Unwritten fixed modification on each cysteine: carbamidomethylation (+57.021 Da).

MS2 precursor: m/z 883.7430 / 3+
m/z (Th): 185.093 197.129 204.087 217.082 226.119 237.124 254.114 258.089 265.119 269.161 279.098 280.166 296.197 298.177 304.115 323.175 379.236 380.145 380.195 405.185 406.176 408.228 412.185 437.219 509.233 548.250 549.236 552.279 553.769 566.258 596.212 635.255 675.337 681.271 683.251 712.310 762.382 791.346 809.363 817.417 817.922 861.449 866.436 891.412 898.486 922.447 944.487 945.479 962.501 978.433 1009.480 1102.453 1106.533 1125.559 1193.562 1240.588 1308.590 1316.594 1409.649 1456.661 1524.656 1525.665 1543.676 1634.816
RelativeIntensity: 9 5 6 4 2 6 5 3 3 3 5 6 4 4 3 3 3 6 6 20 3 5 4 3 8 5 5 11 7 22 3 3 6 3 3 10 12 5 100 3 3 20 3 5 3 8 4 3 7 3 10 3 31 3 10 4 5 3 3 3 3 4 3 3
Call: GPPQGEPVVTYDTDSPSLPCGSGGFK
Match probability: 0.99
Monoisotopic mass: 2648.2064 Da; Precursor error: +0.3 ppm; Intensity explained: 86%; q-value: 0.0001; Protein's organism: Bombyx mori
Interpreted peaks: 185.093: internal-SP, 197.129: internal-PV, 217.082: internal-DT, 226.119: internal-PQ, 237.124: internal-TY-CO, 258.089: internal-PC, 265.119: internal-TY, 279.098: internal-YD, 280.166: internal-PSL-H2O, 296.197: internal-PVV, 298.177: internal-PSL, 304.115: internal-TDS, 323.175: internal-PPQ, 380.145: internal-TYD, 380.195: b4, 405.185: y8++, 408.228: y4, 412.185: internal-PQGE, 437.219: b5, 509.233: internal-PPQGE, 548.250: b6-H2O, 549.236: b6-NH3, 552.279: y6, 553.769: y11++, 566.258: b6, 675.337: internal-PVVTYD, 712.310: y7, 762.382: b8, 791.346: y8-H2O, 809.363: y8, 861.449: b9, 922.447: y9, 944.487: b10-H2O, 962.501: b10, 1009.480: y10, 1106.533: y11, 1125.559: b11, 1193.562: y12, 1240.588: b12, 1308.590: y13, 1409.649: y14, 1456.661: b14, 1524.656: y15, 1525.665: y15 13C

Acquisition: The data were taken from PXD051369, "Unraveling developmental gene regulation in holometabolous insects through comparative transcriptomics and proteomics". The sample under study is from Bombyx mori. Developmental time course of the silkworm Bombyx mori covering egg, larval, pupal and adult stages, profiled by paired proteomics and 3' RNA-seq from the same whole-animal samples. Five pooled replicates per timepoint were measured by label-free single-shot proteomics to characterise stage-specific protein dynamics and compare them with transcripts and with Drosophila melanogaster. Conditions of this sample: material: whole animal; time: egg, freshly laid (white); stage: egg. Proteins were subjected to digestion with trypsin. Instrument: Orbitrap Exploris 480; fragmentation: HCD.